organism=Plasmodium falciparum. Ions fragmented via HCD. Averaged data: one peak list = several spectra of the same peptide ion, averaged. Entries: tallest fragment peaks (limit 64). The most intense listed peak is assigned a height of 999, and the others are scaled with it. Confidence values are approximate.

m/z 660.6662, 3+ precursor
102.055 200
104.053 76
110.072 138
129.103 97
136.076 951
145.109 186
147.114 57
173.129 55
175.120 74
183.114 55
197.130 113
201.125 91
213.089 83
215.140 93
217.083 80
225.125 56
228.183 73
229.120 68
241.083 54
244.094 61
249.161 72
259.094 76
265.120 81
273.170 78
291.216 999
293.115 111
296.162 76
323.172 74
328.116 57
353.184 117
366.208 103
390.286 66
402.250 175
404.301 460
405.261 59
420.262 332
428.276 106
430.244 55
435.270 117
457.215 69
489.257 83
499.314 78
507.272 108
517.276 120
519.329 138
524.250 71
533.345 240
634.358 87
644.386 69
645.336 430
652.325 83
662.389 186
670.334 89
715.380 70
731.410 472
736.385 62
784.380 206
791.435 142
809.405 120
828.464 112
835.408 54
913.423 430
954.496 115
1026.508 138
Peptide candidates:
* (+144.10)-QFSYNELYEEIEK(+144.10) (99%)
Molecular formula: C85[13C]6H134N18[15N]2O29 | Residues the ladder does not order: F2-S3
Interpreted peaks: {"imm(E)": 102.055, "imm(Y)": 136.076, "whole tag": 145.109, "int EE-H2O": 241.083, "int NE": 244.094, "int EE": 259.094, "int YE-CO": 265.120, "b1": 273.170, "y1": 291.216, "int YE": 293.115, "y2-H2O": 402.250, "y2": 420.262, "b3-H2O": 489.257, "b3": 507.272, "y3": 533.345, "y4-H2O": 644.386, "b4-H2O": 652.325, "y4": 662.389, "b4": 670.334, "b5": 784.380, "y5": 791.435, "b6": 913.423, "y6": 954.496, "b7": 1026.508}